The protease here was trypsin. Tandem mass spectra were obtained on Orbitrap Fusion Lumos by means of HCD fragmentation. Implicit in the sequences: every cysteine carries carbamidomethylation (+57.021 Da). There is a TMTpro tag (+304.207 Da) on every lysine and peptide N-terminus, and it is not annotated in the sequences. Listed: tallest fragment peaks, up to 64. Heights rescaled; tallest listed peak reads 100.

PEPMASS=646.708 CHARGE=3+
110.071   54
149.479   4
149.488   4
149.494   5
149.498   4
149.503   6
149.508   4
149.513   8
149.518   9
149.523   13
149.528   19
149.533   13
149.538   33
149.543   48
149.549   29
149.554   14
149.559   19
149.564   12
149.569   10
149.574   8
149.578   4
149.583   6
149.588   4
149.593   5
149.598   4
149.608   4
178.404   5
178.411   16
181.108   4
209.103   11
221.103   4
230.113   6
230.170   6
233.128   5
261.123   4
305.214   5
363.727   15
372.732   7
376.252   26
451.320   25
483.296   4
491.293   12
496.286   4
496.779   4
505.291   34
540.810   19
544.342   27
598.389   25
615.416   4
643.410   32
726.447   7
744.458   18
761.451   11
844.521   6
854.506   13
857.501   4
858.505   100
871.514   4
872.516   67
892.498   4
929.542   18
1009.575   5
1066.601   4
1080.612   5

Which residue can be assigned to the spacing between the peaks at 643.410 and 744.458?
The observed gap, 101.048, agrees with the residue mass of threonine (T), 101.048.

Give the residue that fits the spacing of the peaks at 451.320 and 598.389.
The peaks are 147.069 apart, matching phenylalanine (F) with residue mass 147.068.

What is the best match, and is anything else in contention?
APAVTQHAPYFK 0.99

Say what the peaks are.
ion	m/z
y(4)	858.505
b(6)	872.516
imm. H	110.071
b(7)++	505.291
b(4)	643.410
b(3)	544.342
b(1)	376.252
y(2)	598.389
y(1)	451.320
b(8)++	540.810
b(5)	744.458
y(5)	929.542
b(6)-H2O	854.506
internal HA	209.103
y(3)	761.451
b(5)-H2O	726.447
a(6)	844.521
internal TQ	230.113
internal PY-CO	233.128
whole tag	305.214
b(7)	1009.575
b(8)	1080.612
y(6)	1066.601
b(7)-NH3++	496.779
a(4)	615.416
internal HA-CO	181.108
b(7)-H2O++	496.286
internal PY	261.123

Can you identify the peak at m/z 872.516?
The ion at m/z 872.516 is b(6), corresponding to the first 6 residues (APAVTQ), charge 1+.

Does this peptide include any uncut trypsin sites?
It has none.

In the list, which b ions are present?
b1, b3, b4, b5, b6, b7 and b8.

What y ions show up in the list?
y1, y2, y3, y4, y5 and y6.